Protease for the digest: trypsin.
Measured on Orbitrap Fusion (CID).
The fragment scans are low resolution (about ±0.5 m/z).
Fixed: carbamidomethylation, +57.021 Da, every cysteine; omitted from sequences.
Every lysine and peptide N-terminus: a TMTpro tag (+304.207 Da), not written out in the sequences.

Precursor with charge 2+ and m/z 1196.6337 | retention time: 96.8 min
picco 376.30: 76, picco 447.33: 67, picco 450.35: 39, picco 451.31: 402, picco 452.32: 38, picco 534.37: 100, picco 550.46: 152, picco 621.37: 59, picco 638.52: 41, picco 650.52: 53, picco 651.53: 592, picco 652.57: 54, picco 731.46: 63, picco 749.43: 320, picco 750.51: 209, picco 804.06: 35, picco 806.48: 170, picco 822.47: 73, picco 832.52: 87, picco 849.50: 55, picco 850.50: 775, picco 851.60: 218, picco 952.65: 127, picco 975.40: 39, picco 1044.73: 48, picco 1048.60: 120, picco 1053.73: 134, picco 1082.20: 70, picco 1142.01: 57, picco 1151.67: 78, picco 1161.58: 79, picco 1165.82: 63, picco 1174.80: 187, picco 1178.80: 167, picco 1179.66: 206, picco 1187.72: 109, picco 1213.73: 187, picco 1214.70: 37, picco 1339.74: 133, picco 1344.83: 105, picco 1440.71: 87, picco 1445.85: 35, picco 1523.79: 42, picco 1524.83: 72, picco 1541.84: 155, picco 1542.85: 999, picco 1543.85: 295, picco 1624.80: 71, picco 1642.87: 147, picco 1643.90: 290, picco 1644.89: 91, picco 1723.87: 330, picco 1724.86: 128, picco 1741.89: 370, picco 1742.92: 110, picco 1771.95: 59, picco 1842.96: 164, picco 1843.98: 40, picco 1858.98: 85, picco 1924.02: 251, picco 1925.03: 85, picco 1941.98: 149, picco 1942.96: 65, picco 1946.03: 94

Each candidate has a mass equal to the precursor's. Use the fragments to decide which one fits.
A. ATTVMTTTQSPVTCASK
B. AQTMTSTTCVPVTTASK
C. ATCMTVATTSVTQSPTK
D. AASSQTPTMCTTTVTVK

AASSQTPTMCTTTVTVK, option D. Counting the matched b and y ions gives 3 for A, 3 for B, 6 for C and 30 for D.

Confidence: almost certain
Fragment ions: 451.31: y_1, 550.46: y_2, 651.53: y_3, 750.51: y_4, 851.60: y_5, 952.65: y_6, 1053.73: y_7, 1213.73: y_8, 1344.83: y_9, 1445.85: y_10, 1542.85: y_11, 1643.90: y_12, 1771.95: y_13, 1858.98: y_14, 1946.03: y_15, 376.30: b_1, 447.33: b_2, 534.37: b_3, 621.37: b_4, 749.43: b_5, 850.50: b_6, 1048.60: b_8, 1179.66: b_9, 1339.74: b_10, 1440.71: b_11, 1541.84: b_12, 1642.87: b_13, 1741.89: b_14, 1842.96: b_15, 1941.98: b_16, 731.46: b_5-H2O, 832.52: b_6-H2O, 1161.58: b_9-H2O, 1523.79: b_12-H2O, 1624.80: b_13-H2O, 1723.87: b_14-H2O, 1924.02: b_16-H2O, 1151.67: a_9, 1187.72: p-H2O++, 452.32: y_1 M+1, 652.57: y_3 M+1, 1214.70: y_8 M+1, 1543.85: y_11 M+1, 1644.89: y_12 M+1, 1742.92: b_14 M+1, 1843.98: b_15 M+1, 1942.96: b_16 M+1